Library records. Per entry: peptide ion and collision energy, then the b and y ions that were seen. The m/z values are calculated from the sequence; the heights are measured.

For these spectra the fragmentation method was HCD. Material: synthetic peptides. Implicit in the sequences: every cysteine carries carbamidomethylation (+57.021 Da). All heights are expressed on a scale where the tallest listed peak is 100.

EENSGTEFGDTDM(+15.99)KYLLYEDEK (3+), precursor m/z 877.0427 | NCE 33
147.113; 38 <y1>
259.092; 38 <b2>
276.155; 69 <y2>
391.182; 58 <y3>
520.225; 48 <y4>
674.329; 13 <y10(2+)>
683.288; 100 <y5>
796.372; 79 <y6>
839.879; 15 <y13(2+)>
868.390; 50 <y14(2+)>
909.456; 65 <y7>
941.924; 18 <y15(2+)>
1006.446; 14 <y16(2+)>
1072.520; 69 <y8>
1085.480; 14 <y18(2+)>
1200.615; 30 <y9>

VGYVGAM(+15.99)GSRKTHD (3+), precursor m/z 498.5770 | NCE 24
157.097; 10 <b2>
271.104; 1 <y2>
320.160; 19 <b3>
419.229; 4 <b4>
474.222; 2 <y8(2+)>
509.740; 4 <y9(2+)>
538.251; 86 <y10(2+)>
587.785; 60 <y11(2+)>
669.317; 46 <y12(2+)>
697.828; 100 <y13(2+)>

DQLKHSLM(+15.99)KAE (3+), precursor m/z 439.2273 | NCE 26
148.060; 25 <y1>
219.098; 6 <y2>
244.093; 50 <b2>
311.669; 19 <b5(2+)>
347.193; 6 <y3>
347.676; 12 <y6(2+)>
355.185; 12 <b6(2+)>
416.205; 25 <y7(2+)>
480.253; 31 <y8(2+)>
494.228; 25 <y4>
536.795; 100 <y9(2+)>
549.292; 6 <b9(2+)>
584.811; 12 <b10(2+)>
607.312; 6 <y5>
694.344; 12 <y6>

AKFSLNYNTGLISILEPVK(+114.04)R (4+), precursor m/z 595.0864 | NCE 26
175.119; 2 <y1>
200.139; 6 <b2>
307.193; 56 <y4(2+)>
371.714; 2 <y5(2+)>
417.257; 7 <y2>
428.256; 4 <y6(2+)>
469.740; 3 <b8(2+)>
516.325; 5 <y3>
520.264; 7 <b9(2+)>
528.314; 7 <y8(2+)>
547.324; 4 <b5>
584.856; 11 <y9(2+)>
613.378; 100 <y4>
641.398; 4 <y10(2+)>
661.367; 12 <b6>
669.909; 15 <y11(2+)>
705.375; 5 <b13(2+)>
720.433; 14 <y12(2+)>
742.421; 34 <y5>
761.917; 4 <b14(2+)>
777.454; 7 <y13(2+)>
824.430; 8 <b7>
855.505; 22 <y6>
938.473; 6 <b8>
968.589; 3 <y7>
1055.621; 9 <y8>
1096.542; 3 <b10>
1209.626; 3 <b11>

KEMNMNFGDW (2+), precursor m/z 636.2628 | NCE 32
205.097; 100 <y1>
258.145; 5 <b2>
320.124; 56 <y2>
374.659; 2 <b6(2+)>
377.146; 8 <y3>
389.185; 14 <b3>
448.194; 2 <b7(2+)>
503.228; 9 <b4>
524.214; 8 <y4>
634.269; 20 <b5>
638.257; 6 <y5>
748.312; 23 <b6>
895.380; 12 <b7>
952.402; 11 <b8>
1067.428; 58 <b9>

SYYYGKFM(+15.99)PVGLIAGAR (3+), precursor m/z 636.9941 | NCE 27
175.119; 2 <y1>
244.153; 1 <y5(2+)>
251.103; 36 <b2>
303.178; 6 <y3>
374.215; 13 <y4>
414.166; 16 <b3>
427.266; 9 <y9(2+)>
487.299; 15 <y5>
500.784; 1 <y10(2+)>
528.728; 5 <b8(2+)>
577.229; 2 <b4>
600.383; 5 <y6>
626.789; 1 <b10(2+)>
638.366; 6 <y12(2+)>
655.300; 2 <b11(2+)>
657.404; 59 <y7>
666.876; 39 <y13(2+)>
748.408; 61 <y14(2+)>
756.473; 3 <y8>
829.940; 100 <y15(2+)>
853.525; 34 <y9>
909.414; 3 <b7>
1000.561; 5 <y10>
1056.450; 11 <b8>
1147.629; 7 <y11>
1309.592; 2 <b11>